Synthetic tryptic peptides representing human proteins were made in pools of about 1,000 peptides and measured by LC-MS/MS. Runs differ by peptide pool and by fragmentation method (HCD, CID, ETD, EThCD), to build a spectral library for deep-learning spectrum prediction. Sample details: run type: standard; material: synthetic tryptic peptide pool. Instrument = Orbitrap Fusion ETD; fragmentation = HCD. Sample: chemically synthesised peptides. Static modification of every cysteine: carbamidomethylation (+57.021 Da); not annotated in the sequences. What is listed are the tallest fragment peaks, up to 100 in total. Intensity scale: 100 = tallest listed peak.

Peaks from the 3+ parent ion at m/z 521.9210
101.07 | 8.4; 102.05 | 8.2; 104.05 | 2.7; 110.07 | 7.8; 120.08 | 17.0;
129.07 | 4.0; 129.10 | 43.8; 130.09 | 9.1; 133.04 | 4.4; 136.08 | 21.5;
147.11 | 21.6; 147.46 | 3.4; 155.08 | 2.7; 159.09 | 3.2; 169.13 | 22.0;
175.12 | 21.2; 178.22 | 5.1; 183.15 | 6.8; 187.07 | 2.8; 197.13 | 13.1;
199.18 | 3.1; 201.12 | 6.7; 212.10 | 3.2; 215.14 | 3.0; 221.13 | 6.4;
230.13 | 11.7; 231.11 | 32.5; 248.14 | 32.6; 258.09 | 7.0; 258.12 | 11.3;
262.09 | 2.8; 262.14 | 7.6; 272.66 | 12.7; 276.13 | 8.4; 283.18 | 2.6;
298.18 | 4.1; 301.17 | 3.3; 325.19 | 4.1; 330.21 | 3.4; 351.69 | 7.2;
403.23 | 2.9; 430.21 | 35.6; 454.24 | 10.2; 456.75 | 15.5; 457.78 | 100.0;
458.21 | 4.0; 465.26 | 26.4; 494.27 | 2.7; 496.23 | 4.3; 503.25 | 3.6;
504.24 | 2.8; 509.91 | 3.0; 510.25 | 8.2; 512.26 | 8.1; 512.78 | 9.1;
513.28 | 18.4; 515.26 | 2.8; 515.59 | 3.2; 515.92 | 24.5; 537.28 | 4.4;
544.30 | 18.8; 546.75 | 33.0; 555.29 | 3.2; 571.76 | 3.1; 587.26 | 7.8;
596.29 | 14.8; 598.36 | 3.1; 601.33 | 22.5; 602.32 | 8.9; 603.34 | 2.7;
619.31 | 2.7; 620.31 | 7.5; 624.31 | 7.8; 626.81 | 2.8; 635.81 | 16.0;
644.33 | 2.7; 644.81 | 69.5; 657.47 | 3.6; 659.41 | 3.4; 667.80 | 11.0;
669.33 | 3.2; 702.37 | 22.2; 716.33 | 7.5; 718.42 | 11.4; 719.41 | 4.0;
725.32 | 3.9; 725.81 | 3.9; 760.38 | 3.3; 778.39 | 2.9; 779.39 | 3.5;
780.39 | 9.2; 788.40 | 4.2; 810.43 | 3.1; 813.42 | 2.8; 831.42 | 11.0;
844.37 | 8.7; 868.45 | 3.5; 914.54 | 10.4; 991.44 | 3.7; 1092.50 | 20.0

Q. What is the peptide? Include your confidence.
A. QFPVTCETGPGKDK (99%)

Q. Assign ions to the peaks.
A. {"101.07": "a1", "102.05": "imm E", "120.08": "imm F", "129.10": "y1-H2O", "130.09": "y1-NH3", "133.04": "imm C(cam)", "147.11": "y1", "155.08": "int GP", "169.13": "int PV-CO", "197.13": "int PV", "201.12": "int VT", "212.10": "int GPG", "248.14": "a2", "258.12": "b2-H2O", "262.09": "int TC", "262.14": "y2", "272.66": "y5^2", "276.13": "b2", "283.18": "int PGK", "298.18": "int PVT", "301.17": "y6^2", "351.69": "y7^2", "430.21": "y12^3", "454.24": "b4-H2O", "458.21": "int PVTC", "496.23": "y9^2", "515.92": "prec-H2O^3", "544.30": "y5", "546.75": "y10^2", "555.29": "b5-H2O", "587.26": "int PVTCE", "596.29": "y11^2", "601.33": "y6", "635.81": "y12-H2O^2", "644.81": "y12^2", "702.37": "y7", "813.42": "y8-H2O", "831.42": "y8", "844.37": "b7-H2O", "991.44": "y9", "1092.50": "y10"}